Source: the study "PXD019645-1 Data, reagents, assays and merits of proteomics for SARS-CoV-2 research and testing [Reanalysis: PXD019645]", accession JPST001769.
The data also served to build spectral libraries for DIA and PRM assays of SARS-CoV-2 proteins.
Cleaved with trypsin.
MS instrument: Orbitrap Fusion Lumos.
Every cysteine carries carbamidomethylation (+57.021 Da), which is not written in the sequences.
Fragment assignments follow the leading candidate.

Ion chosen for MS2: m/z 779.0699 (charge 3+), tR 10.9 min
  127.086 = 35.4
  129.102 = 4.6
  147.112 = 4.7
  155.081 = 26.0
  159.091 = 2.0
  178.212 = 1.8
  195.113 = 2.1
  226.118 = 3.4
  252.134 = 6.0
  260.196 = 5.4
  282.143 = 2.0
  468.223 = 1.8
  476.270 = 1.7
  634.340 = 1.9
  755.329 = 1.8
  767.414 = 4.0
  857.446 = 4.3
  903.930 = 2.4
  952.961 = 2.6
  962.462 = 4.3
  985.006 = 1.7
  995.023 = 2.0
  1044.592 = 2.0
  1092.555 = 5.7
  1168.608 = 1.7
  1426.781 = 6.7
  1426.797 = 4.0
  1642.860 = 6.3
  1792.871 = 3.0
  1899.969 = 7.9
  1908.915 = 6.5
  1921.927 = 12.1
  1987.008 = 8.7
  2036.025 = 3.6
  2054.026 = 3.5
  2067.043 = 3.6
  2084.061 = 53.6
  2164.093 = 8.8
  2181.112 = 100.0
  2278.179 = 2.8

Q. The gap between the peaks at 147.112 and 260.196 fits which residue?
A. A difference of 113.084 is observed; it matches leucine or isoleucine (L/I), residue mass 113.084.

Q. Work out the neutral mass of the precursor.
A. Using (m/z − 1.00728) × 3, the mass is 2334.188 Da.

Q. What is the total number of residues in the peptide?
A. The peptide has 22 residues.

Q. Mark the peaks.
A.
- y1, 147.112
- y2, 260.196
- y4, 476.270
- y6, 634.340
- y10, 1044.592
- y13, 1426.797
- y15, 1642.860
- y16++, 857.446
- y17, 1899.969
- y18, 1987.008
- y19, 2084.061
- y20, 2181.112
- y21, 2278.179
- b2, 155.081
- b3, 252.134
- y1-H2O, 129.102
- y18-H2O++, 985.006
- y19-NH3, 2067.043
- y20-NH3, 2164.093
- a2, 127.086
- internal PP, 195.113
- internal PPS, 282.143
- internal PPSW, 468.223
- imm(W), 159.091

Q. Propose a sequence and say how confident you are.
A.
1) GPPPSWASEPERPSILSASELK	confident, 99%

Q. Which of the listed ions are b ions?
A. b2 and b3.

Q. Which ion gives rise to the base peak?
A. That's y20 at m/z 2181.112, in other words the last 20 residues (PPSWASEPERPSILSASELK), charge 1+.

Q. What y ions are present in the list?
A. y1, y2, y4, y6, y10, y13, y15, y16, y17, y18, y19, y20 and y21.

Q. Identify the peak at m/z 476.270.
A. m/z 476.270 represents y4, namely the last 4 residues (SELK), charge 1+.